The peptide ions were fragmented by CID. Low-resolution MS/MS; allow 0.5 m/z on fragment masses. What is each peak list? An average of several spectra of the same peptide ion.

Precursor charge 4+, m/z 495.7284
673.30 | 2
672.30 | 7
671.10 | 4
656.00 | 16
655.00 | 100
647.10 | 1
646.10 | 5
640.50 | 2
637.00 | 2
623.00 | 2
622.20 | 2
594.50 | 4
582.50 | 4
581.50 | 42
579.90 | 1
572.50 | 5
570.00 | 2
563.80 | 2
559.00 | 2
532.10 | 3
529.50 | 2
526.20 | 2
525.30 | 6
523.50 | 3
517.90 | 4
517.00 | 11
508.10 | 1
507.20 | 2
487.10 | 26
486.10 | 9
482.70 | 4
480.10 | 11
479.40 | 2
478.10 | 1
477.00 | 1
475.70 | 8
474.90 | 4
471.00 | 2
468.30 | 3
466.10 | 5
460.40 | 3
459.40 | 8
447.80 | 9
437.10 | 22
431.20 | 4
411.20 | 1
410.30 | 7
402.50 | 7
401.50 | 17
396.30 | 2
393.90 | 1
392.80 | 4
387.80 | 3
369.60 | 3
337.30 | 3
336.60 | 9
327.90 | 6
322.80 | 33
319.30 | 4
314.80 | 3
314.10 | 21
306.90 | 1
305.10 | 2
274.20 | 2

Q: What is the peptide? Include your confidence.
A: SHENGFM(ox)EDLDKTWVR (confidence 99%)

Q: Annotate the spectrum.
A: y10^2 655.00 | y9^2 581.50 | y10^3 437.10 | y8^2 517.00 | b6^2 336.60 | y11^3 486.10 | b5 525.30 | b5 iso1 526.20